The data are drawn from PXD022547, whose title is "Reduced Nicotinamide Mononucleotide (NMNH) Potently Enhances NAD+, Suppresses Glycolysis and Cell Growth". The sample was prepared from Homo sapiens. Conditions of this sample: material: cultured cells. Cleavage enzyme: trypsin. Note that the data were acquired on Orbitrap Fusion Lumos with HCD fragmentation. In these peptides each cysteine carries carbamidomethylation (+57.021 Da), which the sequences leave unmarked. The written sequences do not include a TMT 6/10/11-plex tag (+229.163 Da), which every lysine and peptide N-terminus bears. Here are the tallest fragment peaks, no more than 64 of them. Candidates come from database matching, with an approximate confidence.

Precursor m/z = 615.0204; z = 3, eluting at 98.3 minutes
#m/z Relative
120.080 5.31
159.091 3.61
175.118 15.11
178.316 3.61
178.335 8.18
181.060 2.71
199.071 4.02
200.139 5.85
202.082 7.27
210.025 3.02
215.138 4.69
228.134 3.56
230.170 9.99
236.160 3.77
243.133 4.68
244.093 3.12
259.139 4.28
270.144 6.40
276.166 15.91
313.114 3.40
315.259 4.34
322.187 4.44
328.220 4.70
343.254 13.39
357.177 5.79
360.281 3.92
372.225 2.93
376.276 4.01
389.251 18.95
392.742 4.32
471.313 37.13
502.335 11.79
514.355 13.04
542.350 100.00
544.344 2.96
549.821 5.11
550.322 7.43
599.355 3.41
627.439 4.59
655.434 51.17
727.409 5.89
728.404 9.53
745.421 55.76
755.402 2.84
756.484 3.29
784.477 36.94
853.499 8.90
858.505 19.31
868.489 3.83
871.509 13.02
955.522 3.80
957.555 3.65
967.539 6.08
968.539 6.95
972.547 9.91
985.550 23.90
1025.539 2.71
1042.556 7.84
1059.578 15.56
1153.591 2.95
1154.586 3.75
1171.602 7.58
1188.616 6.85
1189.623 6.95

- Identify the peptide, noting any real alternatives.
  {"IQALESNLENLLTR": "99%"}

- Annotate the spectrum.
  y1 at 175.12, internal NL-CO at 200.14, internal SN at 202.08, internal LT at 215.14, internal NL at 228.13, tag ion at 230.17, internal LE at 243.13, internal EN at 244.09, y2-NH3 at 259.14, y2 at 276.17, a1 at 315.26, internal LLT at 328.22, b1 at 343.25, internal NLE at 357.18, y3-NH3 at 372.23, y3 at 389.25, b2 at 471.31, y4 at 502.34, a3 at 514.36, b3 at 542.35, y5-NH3 at 599.36, a4 at 627.44, b4 at 655.43, y6-H2O at 727.41, y6 at 745.42, a5 at 756.48, b5 at 784.48, b6-H2O at 853.50, y7 at 858.51, b6 at 871.51, y8-NH3 at 955.52, a7 at 957.56, b7-H2O at 967.54, b7-H2O M+1 at 968.54, y8 at 972.55, b7 at 985.55, y9-NH3 at 1042.56, y9 at 1059.58, y10-NH3 at 1171.60, y10 at 1188.62, y10 M+1 at 1189.62